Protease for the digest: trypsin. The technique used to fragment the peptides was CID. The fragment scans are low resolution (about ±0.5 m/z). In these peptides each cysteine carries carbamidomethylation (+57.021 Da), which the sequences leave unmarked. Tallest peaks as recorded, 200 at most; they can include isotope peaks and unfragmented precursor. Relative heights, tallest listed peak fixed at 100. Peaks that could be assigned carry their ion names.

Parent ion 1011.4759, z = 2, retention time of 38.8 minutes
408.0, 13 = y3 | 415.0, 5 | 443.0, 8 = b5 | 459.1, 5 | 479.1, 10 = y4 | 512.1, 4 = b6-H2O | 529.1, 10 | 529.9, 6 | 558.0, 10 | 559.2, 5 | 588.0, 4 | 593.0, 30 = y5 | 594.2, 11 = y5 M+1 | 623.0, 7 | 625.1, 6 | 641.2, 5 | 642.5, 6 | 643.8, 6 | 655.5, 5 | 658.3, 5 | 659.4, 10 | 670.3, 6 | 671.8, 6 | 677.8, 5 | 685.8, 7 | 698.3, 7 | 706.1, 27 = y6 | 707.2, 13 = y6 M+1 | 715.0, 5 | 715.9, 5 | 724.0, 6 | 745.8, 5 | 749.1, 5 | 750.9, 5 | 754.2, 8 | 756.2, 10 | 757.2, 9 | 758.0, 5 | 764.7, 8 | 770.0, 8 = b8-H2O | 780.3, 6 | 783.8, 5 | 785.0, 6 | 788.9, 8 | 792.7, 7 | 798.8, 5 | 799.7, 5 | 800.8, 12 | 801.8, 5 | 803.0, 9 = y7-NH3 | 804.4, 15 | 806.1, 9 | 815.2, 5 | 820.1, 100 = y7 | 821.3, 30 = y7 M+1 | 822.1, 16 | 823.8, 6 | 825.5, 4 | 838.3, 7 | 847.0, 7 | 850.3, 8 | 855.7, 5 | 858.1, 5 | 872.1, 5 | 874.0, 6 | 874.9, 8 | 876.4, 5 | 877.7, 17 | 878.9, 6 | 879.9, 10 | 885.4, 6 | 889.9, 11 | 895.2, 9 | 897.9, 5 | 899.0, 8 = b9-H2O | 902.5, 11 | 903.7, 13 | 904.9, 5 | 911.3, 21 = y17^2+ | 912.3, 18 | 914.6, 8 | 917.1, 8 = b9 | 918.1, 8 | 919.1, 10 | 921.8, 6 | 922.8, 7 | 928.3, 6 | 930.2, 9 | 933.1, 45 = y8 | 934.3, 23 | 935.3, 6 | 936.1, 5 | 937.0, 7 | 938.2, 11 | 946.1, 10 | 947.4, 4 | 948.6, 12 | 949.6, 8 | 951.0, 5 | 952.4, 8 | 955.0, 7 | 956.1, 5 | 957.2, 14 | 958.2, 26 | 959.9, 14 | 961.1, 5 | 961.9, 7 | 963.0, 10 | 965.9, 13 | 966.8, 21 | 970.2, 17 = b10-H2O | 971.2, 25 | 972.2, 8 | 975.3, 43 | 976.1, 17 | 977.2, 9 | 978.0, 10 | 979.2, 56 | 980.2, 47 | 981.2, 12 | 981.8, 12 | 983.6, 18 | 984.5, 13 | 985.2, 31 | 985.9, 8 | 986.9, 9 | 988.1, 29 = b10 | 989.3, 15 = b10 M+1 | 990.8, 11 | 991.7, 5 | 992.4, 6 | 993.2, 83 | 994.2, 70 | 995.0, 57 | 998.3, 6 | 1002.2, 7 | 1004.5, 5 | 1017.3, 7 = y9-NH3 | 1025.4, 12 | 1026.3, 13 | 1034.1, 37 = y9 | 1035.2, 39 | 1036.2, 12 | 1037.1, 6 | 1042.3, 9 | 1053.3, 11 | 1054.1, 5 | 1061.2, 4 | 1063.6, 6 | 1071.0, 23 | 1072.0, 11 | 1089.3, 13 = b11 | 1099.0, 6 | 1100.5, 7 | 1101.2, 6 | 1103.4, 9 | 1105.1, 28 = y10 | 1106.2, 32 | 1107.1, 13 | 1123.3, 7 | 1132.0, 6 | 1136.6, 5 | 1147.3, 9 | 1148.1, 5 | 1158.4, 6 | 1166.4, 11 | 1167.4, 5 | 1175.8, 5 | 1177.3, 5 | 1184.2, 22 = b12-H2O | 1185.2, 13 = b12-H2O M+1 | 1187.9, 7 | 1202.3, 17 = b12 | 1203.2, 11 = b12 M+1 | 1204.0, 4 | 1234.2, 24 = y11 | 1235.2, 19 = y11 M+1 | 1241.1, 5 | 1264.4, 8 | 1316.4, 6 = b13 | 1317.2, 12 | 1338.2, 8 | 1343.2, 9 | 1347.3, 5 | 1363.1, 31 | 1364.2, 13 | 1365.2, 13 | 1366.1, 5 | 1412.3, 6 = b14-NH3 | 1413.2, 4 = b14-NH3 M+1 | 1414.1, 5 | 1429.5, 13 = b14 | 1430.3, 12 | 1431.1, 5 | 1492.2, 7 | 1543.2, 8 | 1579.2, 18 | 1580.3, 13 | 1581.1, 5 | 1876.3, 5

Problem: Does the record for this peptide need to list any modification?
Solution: Yes. Present: oxidation on M17.

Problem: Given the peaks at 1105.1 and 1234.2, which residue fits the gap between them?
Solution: The residue matching the gap of 129.1 is glutamate (E), residue mass 129.0.

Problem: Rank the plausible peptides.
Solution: LSGGQSEEEATLNLNAM(ox)NK
Reliability: 0.99

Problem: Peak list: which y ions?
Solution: y3, y4, y5, y6, y7, y8, y9, y10, y11 and y17.

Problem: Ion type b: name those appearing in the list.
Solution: b5, b9, b10, b11, b12, b13 and b14.

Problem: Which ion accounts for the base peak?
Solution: m/z 820.1 is identified as y7, representing the last 7 residues (NLNAMNK), charge 1+.